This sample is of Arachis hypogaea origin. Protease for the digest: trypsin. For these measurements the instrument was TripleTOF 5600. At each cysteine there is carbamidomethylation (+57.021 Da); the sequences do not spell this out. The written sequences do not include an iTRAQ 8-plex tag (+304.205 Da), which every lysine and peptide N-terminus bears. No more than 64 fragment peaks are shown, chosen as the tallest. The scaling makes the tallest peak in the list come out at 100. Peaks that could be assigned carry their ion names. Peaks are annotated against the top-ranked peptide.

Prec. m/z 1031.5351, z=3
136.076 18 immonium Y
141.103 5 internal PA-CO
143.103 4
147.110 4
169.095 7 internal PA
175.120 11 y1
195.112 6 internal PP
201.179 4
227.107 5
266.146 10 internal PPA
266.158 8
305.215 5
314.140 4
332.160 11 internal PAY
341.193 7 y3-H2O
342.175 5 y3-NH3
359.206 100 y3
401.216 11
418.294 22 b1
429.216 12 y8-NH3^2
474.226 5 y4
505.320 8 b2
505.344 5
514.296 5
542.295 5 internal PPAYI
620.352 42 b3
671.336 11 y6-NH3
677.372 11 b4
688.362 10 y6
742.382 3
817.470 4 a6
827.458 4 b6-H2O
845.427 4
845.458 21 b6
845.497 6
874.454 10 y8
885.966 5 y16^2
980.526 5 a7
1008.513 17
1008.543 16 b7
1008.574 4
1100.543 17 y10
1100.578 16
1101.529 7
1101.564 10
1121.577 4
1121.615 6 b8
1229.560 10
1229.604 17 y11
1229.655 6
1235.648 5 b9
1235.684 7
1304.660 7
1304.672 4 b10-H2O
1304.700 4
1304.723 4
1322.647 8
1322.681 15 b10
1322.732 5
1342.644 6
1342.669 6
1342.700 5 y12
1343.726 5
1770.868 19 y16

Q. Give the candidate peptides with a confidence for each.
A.
- LSN[+0.9840]GPAYLNSPPAYIEPESVTLDPSR [secure]

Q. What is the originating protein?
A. Delta-1-pyrroline-5-carboxylate synthase (Ahy_B04g072623, A0A444ZNE3), residues 21 to 46.